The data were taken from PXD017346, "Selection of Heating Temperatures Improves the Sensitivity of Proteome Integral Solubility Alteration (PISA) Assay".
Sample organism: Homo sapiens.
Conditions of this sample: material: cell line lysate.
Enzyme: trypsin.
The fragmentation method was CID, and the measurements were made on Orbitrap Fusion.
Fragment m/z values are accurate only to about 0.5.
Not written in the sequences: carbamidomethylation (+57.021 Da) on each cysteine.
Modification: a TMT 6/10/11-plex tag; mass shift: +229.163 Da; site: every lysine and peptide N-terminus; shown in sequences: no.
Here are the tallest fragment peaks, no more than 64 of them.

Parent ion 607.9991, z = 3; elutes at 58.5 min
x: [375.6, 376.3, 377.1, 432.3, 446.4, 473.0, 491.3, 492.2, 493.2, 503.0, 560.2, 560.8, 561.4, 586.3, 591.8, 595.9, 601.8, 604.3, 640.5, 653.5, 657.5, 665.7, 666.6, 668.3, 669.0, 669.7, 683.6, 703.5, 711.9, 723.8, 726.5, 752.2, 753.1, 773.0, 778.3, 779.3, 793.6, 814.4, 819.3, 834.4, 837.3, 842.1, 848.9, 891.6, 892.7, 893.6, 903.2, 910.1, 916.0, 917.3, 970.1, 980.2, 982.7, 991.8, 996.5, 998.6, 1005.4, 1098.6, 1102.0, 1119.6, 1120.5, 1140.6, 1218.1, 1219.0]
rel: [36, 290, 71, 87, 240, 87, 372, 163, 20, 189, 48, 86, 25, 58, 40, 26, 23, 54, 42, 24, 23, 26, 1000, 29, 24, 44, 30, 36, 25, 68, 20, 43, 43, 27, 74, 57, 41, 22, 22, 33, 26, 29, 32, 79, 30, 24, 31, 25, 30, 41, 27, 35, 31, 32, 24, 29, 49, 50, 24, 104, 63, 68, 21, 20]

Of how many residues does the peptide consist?
It has 11 residues.

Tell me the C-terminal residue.
Lysine (K)

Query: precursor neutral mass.
1820.975 Da. Working: subtract the proton mass 1.00728 from the m/z, then multiply by 3.

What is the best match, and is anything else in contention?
{"ICCDILDVLDK": "near certain"}

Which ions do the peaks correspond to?
666.6  b9^2+
491.3  y2
376.3  y1
446.4  b5^2+
503.0  b6^2+
492.2  y2 isotope
1119.6  b7
560.8  b7^2+
778.3  b4
723.8  b10^2+
1120.5  b7 isotope
586.3  y3-H2O
604.3  y3
703.5  y4

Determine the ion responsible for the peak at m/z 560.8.
The ion at m/z 560.8 is b7^2+, corresponding to the first 7 residues (ICCDILD), charge 2+.

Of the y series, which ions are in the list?
y1, y2, y3 and y4.